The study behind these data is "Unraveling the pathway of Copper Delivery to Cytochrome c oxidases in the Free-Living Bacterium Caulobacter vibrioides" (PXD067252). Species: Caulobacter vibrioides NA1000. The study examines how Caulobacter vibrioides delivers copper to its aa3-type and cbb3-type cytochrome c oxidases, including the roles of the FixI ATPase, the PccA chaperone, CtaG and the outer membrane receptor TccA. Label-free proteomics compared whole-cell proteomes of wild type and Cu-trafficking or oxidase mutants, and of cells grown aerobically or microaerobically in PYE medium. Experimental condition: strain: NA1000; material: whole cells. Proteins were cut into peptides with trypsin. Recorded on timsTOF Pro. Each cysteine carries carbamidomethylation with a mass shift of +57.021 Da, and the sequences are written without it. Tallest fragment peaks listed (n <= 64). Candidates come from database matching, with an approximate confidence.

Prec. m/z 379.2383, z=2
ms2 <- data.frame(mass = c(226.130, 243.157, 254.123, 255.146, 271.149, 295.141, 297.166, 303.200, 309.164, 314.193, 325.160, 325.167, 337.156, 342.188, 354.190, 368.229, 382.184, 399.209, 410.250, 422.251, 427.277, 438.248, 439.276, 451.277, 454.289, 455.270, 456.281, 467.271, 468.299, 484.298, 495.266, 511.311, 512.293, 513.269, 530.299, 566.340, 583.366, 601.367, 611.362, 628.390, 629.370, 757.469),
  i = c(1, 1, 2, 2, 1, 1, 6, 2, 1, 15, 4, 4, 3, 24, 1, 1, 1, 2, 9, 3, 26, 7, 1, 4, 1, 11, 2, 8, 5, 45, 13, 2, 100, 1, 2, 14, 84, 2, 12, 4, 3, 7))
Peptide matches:
#1 RGGALGVK | 0.99
Elemental formula: C32H60N12O9; Precursor error: +1.9 ppm; Neutral mass: 756.462 Da; Order not shown by the fragments: none
Peak identities: 512.293 -> b6 | 583.366 -> a7 | 484.298 -> a6 | 427.277 -> a5 | 342.188 -> b4 | 314.193 -> a4 | 495.266 -> b6-17 | 611.362 -> b7 | 455.270 -> b5 | 438.248 -> b5-17 | 757.469 -> precursor | 325.160 -> b4-17 | 254.123 -> b3-17 | 601.367 -> y7 | 303.200 -> y3 | 243.157 -> a3 | 271.149 -> b3